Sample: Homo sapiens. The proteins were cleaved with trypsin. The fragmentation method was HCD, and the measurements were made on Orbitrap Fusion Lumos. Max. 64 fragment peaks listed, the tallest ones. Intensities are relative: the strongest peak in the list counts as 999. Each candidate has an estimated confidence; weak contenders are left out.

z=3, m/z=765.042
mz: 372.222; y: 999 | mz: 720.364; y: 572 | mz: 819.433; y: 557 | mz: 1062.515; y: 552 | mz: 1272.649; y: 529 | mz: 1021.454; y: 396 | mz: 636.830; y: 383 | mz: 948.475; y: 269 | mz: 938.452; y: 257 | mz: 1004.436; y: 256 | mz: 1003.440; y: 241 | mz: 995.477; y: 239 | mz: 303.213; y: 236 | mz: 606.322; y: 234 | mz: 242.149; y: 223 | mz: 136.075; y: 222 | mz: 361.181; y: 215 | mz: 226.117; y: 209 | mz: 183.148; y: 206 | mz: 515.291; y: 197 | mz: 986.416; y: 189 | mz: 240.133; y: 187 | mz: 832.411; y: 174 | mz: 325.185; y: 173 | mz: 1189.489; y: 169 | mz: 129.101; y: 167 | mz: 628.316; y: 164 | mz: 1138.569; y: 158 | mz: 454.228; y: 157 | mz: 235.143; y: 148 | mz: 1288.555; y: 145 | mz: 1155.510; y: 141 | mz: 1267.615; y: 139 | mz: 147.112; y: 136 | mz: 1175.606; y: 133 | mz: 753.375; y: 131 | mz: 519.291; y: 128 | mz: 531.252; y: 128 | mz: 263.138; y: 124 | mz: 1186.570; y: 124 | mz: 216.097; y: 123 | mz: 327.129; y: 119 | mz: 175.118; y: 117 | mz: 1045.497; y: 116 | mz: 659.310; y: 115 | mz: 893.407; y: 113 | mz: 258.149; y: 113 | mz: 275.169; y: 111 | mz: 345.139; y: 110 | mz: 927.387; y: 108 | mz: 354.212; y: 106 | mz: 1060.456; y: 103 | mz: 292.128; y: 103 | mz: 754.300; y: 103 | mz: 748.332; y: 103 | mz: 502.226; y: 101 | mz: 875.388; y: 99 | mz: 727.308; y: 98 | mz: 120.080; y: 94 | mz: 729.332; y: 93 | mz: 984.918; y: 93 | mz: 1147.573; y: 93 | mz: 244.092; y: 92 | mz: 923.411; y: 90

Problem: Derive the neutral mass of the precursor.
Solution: The m/z less the proton mass (1.00728), all multiplied by 3, is 2292.104 Da.

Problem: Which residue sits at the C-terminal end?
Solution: Lysine, i.e. K.

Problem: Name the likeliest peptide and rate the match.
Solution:
  QKYQESQEPLNEVNSFPQK: high

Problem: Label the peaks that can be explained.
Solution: 147.112 [y1]; 275.169 [y2]; 372.222 [y3]; 519.291 [y4]; 606.322 [y5]; 720.364 [y6]; 819.433 [y7]; 948.475 [y8]; 1062.515 [y9]; 1175.606 [y10]; 1272.649 [y11]; 636.830 [y11++]; 1021.454 [b8]; 129.101 [y1-H2O]; 354.212 [y3-H2O]; 1045.497 [y9-NH3]; 628.316 [y11-NH3++]; 240.133 [b2-NH3]; 120.080 [b2-H2O++]; 531.252 [b4-NH3]; 659.310 [b5-H2O]; 875.388 [b7-NH3]; 1003.440 [b8-H2O]; 1004.436 [b8-NH3]; 502.226 [b8-H2O++]; 729.332 [b12-NH3++]; 216.097 [int SQ]; 226.117 [int PQ]; 244.092 [int NE]; 292.128 [int YQ]; 325.185 [int PLN]; 327.129 [int QES-H2O]; 345.139 [int QES]; 454.228 [int EPLN]; 136.075 [imm. Y]

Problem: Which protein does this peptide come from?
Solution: Serine/threonine-protein kinase VRK2 (VRK2, Q86Y07), residues 401 to 419.